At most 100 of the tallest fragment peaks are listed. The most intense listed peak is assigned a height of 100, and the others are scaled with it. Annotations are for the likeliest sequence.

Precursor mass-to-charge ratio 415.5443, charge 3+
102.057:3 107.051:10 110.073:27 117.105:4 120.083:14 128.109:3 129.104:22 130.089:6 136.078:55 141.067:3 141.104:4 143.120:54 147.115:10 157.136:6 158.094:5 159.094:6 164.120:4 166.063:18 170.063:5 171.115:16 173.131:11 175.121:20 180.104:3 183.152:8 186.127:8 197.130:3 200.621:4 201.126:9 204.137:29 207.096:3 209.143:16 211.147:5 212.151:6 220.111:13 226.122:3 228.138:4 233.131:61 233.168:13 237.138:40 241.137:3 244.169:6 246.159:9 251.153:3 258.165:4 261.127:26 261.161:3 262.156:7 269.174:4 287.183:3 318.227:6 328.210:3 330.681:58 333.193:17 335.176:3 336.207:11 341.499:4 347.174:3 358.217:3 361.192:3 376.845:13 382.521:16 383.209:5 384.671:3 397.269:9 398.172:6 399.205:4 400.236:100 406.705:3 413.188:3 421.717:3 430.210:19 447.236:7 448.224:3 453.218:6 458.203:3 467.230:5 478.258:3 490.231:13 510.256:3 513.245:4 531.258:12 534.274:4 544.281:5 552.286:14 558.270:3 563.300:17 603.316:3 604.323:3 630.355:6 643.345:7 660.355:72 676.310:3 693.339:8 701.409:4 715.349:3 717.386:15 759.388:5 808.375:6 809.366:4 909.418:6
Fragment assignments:
110.073	H immonium
136.078	Y immonium
158.094	y1-NH3
175.121	y1
209.143	a2
237.138	b2
262.156	y2
333.193	y3
336.207	b3
347.174	y6++
382.521	y10+++
430.210	y4-NH3
447.236	y4
453.218	int(HVTD)
513.245	y5-NH3
534.274	b5-H2O
552.286	b5
676.310	y6-NH3
693.339	y6
715.349	b6
808.375	y7
909.418	y8
Putative peptide: VHVTDYT(-h2o)NASR
Match probability: 90%
Chemical formula: C53H81N17O18
Explained intensity: 26%
Cleavages seen: 10 of 10
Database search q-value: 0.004
Observed mass: 1243.611 Da
Order taken from the database: none

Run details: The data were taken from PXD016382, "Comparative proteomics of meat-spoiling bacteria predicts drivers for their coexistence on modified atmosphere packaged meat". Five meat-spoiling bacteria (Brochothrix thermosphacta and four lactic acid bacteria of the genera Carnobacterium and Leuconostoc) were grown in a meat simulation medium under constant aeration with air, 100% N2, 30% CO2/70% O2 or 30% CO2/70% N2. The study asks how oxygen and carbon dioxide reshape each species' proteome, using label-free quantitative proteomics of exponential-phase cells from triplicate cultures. The proteins had been digested by trypsin. Mass spectrometer: Q Exactive HF-X. Fragmentation method: HCD.